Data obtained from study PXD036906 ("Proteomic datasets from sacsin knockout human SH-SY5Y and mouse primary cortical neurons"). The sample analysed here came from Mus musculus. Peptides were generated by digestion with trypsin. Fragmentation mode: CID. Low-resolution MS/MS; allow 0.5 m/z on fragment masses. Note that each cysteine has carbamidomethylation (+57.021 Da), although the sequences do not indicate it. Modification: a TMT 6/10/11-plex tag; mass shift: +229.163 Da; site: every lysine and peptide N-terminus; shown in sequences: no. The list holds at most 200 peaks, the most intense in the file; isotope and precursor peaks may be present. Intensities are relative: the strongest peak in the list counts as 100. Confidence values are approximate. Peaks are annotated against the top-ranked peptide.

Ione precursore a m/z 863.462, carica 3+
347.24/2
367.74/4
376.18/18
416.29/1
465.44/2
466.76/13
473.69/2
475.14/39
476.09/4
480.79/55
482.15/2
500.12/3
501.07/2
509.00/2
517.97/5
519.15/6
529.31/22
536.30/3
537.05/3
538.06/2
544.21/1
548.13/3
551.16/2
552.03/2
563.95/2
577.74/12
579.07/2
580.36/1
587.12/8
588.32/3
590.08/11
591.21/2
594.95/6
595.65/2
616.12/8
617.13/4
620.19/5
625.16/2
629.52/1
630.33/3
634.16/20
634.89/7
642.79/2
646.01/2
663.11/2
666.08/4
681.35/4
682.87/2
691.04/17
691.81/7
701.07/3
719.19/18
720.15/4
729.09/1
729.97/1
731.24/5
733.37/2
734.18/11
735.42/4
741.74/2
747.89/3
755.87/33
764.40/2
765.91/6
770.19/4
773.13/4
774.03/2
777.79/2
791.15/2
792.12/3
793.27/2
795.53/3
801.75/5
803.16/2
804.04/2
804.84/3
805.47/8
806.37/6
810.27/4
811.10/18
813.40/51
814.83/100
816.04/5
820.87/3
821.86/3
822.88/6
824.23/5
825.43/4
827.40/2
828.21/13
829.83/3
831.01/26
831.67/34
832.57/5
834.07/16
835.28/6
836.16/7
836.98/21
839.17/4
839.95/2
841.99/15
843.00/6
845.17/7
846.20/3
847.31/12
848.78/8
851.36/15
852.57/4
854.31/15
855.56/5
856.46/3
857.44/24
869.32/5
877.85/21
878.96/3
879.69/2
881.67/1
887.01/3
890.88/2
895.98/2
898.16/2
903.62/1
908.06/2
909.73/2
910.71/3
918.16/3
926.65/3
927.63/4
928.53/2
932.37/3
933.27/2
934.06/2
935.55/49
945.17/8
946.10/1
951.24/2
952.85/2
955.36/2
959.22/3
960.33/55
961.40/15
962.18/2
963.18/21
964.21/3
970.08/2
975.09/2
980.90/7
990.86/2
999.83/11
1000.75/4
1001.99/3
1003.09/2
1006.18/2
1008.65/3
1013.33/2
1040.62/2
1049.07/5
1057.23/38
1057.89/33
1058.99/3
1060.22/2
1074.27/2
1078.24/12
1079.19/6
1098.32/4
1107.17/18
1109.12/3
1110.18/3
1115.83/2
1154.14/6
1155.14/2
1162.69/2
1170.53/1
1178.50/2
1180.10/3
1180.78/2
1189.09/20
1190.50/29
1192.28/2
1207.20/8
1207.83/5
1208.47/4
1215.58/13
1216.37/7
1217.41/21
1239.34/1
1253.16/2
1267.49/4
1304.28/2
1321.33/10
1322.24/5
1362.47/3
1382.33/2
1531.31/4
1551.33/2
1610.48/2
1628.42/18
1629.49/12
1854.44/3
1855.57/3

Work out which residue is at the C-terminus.
Lysine [K].

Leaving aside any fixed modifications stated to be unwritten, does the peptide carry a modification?
None.

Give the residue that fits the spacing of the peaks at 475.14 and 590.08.
Subtraction gives 114.94, which matches the residue mass of aspartate (D) (115.03).

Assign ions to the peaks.
376.18 (y1); 475.14 (y2); 590.08 (y3); 719.19 (y4); 834.07 (y5); 963.18 (y6); 1078.24 (y7); 1207.20 (y8); 1321.33 (y9); 1628.42 (y12); 814.83 (y12++); 587.12 (b1); 734.18 (b2); 960.33 (b4); 480.79 (b4++); 529.31 (b5++); 577.74 (b6++); 1267.49 (b7); 634.16 (b7++); 691.04 (b8++); 755.87 (b9++); 813.40 (b10++); 877.85 (b11++); 935.55 (b12++); 999.83 (b13++); 1057.23 (b14++); 1107.17 (b15++); 945.17 (y6-H2O); 857.44 (precursor-H2O+++); 476.09 (y2 13C); 588.32 (b1 13C); 591.21 (y3 13C); 720.15 (y4 13C); 946.10 (y6-H2O 13C); 961.40 (b4 13C); 964.21 (y6 13C); 1079.19 (y7 13C); 1322.24 (y9 13C); 1629.49 (y12 13C)

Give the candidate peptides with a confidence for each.
KFPEPPINEDEDEDVK, almost certain, 99%

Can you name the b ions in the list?
b1, b2, b4, b5, b6, b7, b8, b9, b10, b11, b12, b13, b14 and b15.

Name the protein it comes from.
Cholesterol transporter ABCA5 (Abca5, Q8K448), residues 1254 to 1269.

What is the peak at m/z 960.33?
Ion: b4. m/z: 960.33. Corresponds to the first 4 residues (KFPE), charge 1+.

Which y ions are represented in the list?
y1, y2, y3, y4, y5, y6, y7, y8, y9 and y12.